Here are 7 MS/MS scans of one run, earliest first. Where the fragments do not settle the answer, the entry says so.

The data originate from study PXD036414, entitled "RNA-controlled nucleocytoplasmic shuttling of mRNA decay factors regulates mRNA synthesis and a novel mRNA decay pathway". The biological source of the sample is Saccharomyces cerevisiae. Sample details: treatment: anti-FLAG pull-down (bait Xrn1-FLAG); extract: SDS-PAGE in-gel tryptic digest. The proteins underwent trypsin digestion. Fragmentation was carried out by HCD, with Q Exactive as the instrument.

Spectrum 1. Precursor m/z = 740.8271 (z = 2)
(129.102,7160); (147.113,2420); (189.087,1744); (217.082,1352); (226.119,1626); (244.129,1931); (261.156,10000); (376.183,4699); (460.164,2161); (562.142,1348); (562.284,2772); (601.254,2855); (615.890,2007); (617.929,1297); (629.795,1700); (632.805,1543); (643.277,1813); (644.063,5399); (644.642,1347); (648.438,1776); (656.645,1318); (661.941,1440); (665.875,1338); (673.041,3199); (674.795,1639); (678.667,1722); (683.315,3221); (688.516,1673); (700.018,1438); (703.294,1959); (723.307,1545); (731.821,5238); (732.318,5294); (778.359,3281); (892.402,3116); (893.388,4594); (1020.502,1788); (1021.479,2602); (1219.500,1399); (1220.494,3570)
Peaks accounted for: 147.11 = y1 +K, 261.16 = y2 +N, 376.18 = y3 +D, 562.28 = y5 +SV, 778.36 = y7 +SE, 893.39 = y8 +N[+0.9840], 1021.48 = y9 +K, 683.32 = y12^2 +TNE, 217.08 = b2 +DT, 460.16 = b4 +NE, 703.29 = b6 +KN[+0.9840], 1220.49 = b11, 129.10 = y1-H2O, 244.13 = y2-NH3, 674.80 = y12-NH3^2, 189.09 = a2, 731.82 = parent-H2O^2, 732.32 = parent-NH3^2
Rank 1: DTNEKN[+0.9840]SESVDNK, 0.95
Calculated mass: 1479.6325 Da
Mass error: +4.8 ppm
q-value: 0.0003
Taxon: Saccharomyces cerevisiae

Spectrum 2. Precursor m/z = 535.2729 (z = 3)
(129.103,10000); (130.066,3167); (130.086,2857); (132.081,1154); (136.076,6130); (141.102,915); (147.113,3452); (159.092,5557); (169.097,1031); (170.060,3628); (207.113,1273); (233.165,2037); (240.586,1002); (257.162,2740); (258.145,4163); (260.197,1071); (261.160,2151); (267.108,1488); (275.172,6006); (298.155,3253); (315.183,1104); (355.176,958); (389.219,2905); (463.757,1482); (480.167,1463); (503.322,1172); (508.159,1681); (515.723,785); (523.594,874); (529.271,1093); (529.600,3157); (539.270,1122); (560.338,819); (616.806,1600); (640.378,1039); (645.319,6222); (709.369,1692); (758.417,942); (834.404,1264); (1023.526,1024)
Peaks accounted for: 147.11 = y1 +K, 260.20 = y2 +L, 503.32 = y4 +DK, 640.38 = y5 +H, 645.32 = y9^2, 709.37 = y10^2 +K, 315.18 = b2 +WK, 129.10 = y1-H2O, 130.09 = y1-NH3, 539.27 = y8-H2O^2, 298.16 = b2-NH3, 529.27 = parent-H2O^3, 529.60 = parent-NH3^3, 136.08 = Y immonium, 159.09 = W immonium
Rank 1: WKH[+57.0215]EYYHDKLK, 0.25; alternatively WKHEYYH[+57.0215]DKLK, 0.10; alternatively WKHEYYHDK[+57.0215]LK, 0.10; alternatively WKHE[+57.0215]YYHDKLK, 0.10; alternatively other, 0.45

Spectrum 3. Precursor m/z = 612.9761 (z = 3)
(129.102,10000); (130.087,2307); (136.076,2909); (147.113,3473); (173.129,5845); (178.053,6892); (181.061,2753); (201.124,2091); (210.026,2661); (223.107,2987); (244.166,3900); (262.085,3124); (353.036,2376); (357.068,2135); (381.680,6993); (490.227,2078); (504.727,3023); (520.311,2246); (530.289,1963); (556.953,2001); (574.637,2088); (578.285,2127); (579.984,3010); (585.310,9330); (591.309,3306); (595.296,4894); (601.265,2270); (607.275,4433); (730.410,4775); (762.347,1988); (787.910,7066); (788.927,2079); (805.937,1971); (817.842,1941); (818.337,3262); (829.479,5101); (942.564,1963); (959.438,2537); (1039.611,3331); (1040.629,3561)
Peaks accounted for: 147.11 = y1 +K, 244.17 = y2 +P, 530.29 = y5 +ATN, 730.41 = y7 +SL, 829.48 = y8 +V, 942.56 = y9 +L, 1039.61 = y10 +P, 520.31 = y10^2, 787.91 = y15^2, 262.09 = b2 +NM[+15.9949], 129.10 = y1-H2O, 130.09 = y1-NH3, 591.31 = parent-CH4SO^3
Rank 1: NM[+15.9949]SSSHHPLVSLATNPK as its M+1 isotope, 0.99
Calculated mass: 1834.8996 Da
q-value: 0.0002
Taxon: Saccharomyces cerevisiae

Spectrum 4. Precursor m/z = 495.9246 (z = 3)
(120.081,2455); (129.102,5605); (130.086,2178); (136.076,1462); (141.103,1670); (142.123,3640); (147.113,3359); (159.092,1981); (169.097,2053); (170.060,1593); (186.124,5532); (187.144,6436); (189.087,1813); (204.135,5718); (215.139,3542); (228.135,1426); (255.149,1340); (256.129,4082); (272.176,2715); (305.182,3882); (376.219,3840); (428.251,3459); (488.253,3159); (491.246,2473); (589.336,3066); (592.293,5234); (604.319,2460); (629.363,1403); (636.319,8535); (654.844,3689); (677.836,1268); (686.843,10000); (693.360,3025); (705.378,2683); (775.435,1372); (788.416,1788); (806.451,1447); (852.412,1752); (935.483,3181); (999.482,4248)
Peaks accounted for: 147.11 = y1 +K, 204.14 = y2 +G, 305.18 = y3 +T, 376.22 = y4 +A, 491.25 = y5 +D, 592.29 = y6 +T, 705.38 = y7 +I, 852.41 = y8 +M[+15.9949], 999.48 = y9 +F, 636.32 = y11^2 +SK[+57.0215], 686.84 = y12^2 +T, 215.14 = b2 +IT, 129.10 = y1-H2O, 130.09 = y1-NH3, 186.12 = y2-H2O, 788.42 = y8-CH4SO, 935.48 = y9-CH4SO, 604.32 = y11-CH4SO^2, 654.84 = y12-CH4SO^2, 677.84 = y12-H2O^2, 187.14 = a2, 189.09 = int(TS), 120.08 = F immonium
Rank 1: ITSK[+57.0215]FM[+15.9949]ITDATGK, 0.75; alternatively other, 0.25

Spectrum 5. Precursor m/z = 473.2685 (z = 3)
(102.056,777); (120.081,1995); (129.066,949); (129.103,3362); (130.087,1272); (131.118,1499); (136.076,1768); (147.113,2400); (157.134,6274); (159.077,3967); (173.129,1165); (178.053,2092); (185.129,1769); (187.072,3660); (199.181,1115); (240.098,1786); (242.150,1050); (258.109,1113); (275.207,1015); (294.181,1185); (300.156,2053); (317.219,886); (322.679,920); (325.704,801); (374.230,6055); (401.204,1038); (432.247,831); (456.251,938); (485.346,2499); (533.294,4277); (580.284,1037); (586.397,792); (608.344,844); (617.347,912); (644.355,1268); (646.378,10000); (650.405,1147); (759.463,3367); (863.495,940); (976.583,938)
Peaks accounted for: 147.11 = y1 +K, 432.25 = y3 +D[+57.0215]L, 533.29 = y4 +T, 646.38 = y5 +L, 759.46 = y6 +L, 129.10 = y1-H2O, 130.09 = y1-NH3, 173.13 = a2, 102.06 = E immonium
Rank 1: SLENSKLLTD[+57.0215]LK, 0.25; alternatively other, 0.75

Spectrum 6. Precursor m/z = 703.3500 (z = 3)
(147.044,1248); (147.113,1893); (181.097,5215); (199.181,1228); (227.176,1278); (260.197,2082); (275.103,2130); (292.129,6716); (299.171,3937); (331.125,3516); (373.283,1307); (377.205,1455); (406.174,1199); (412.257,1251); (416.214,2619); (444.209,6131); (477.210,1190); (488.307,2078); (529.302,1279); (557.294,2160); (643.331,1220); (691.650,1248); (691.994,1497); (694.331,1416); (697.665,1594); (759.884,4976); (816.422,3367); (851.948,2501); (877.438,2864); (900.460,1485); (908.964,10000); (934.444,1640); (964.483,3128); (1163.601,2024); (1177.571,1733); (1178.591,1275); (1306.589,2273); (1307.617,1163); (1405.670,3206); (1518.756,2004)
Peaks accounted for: 147.11 = y1 +K, 377.21 = y3 +TE, 934.44 = y7, 1177.57 = y9 +DK, 1306.59 = y10 +E, 1405.67 = y11 +V, 1518.76 = y12 +I, 759.88 = y12^2, 816.42 = y13^2 +I, 851.95 = y14^2 +A, 908.96 = y15^2 +N, 292.13 = b2 +YQ, 406.17 = b3 +N, 477.21 = b4 +A, 694.33 = y11-H2O^2, 900.46 = y15-NH3^2, 964.48 = y16-NH3^2, 275.10 = b2-NH3, 643.33 = b11-H2O^2, 199.18 = int(II-CO), 227.18 = int(II), 299.17 = int(NAI), 412.26 = int(NAII)
Rank 1: YQNAIIVEDKEELE[+57.0215]TEK, 0.20; alternatively YQNAIIVEDKEE[+57.0215]LETEK, 0.20; alternatively YQNAIIVEDKE[+57.0215]ELETEK, 0.20; alternatively other, 0.40

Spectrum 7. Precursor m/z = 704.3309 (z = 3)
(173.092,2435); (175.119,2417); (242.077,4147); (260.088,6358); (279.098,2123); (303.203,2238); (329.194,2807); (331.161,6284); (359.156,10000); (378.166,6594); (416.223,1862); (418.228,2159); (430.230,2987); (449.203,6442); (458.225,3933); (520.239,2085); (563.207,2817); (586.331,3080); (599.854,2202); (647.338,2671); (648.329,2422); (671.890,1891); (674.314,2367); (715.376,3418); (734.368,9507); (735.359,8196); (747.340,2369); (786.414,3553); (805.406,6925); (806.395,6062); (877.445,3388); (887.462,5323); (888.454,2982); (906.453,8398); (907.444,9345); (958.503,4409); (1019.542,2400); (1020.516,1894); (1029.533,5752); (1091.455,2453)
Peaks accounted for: 303.20 = y3 +GVK, 418.23 = y4 +N[+0.9840], 648.33 = y6 +TE, 735.36 = y7 +S, 806.40 = y8 +A, 907.44 = y9 +T, 1020.52 = y10 +L, 260.09 = b3 +GSD, 359.16 = b4 +V, 458.23 = b5 +V, 1091.46 = b11, 242.08 = b3-H2O, 331.16 = a4, 430.23 = a5
Rank 1: GSDVVFGDQDALTASTEN[+0.9840]GVK, 0.75; alternatively GSDVVFGDQ[+0.9840]DALTASTENGVK, 0.05; alternatively other, 0.20
Taxon: Saccharomyces cerevisiae